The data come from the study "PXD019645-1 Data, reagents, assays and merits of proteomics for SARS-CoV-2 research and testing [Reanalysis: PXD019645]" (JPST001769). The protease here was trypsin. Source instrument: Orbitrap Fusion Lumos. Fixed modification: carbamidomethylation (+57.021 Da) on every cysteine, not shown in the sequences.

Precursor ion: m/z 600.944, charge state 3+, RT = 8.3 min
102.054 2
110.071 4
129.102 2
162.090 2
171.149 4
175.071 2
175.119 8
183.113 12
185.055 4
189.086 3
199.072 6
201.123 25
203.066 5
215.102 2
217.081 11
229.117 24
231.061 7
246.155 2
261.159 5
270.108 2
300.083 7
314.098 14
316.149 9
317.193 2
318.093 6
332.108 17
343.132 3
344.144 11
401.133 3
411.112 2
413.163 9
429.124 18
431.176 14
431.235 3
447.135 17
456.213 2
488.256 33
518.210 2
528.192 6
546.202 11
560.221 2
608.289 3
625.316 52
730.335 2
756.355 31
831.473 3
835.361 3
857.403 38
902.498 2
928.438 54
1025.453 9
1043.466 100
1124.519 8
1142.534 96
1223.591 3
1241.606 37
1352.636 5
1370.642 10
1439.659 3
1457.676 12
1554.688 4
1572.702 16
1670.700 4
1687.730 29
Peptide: IDDSEVVDATMHGNAAR
Est. probability: 0.99
Could also be: none close
PTMs: none
Chemical formula: C72H117N23O29S
Calculated mass: 1799.8108 Da
Residues whose order the peaks leave open: none
Peaks accounted for:
102.054 2 imm. E
110.071 4 imm. H
129.102 2 unassigned
162.090 2 unassigned
171.149 4 unassigned
175.071 2 int. DS-CO
175.119 8 y1
183.113 12 unassigned
185.055 4 int. DS-H2O
189.086 3 int. SE-CO
199.072 6 int. SE-H2O
201.123 25 a2
203.066 5 int. DS
215.102 2 int. VD
217.081 11 int. SE
229.117 24 b2
231.061 7 int. DD
246.155 2 y2
261.159 5 unassigned
270.108 2 unassigned
300.083 7 int. DDS-H2O
314.098 14 int. DSE-H2O
316.149 9 a3
317.193 2 y3
318.093 6 int. DDS
332.108 17 int. DSE
343.132 3 unassigned
344.144 11 b3
401.133 3 unassigned
411.112 2 unassigned
413.163 9 b4-H2O
429.124 18 unassigned
431.176 14 b4
431.235 3 y4
447.135 17 int. DDSE
456.213 2 y9-NH3(2+)
488.256 33 y5
518.210 2 unassigned
528.192 6 unassigned
546.202 11 unassigned
560.221 2 b5
608.289 3 y6-NH3
625.316 52 y6
730.335 2 unassigned
756.355 31 y7
831.473 3 unassigned
835.361 3 y16-H2O(2+)
857.403 38 y8
902.498 2 unassigned
928.438 54 y9
1025.453 9 y10-H2O
1043.466 100 y10
1124.519 8 y11-H2O
1142.534 96 y11
1223.591 3 y12-H2O
1241.606 37 y12
1352.636 5 y13-H2O
1370.642 10 y13
1439.659 3 y14-H2O
1457.676 12 y14
1554.688 4 y15-H2O
1572.702 16 y15
1670.700 4 y16-NH3
1687.730 29 y16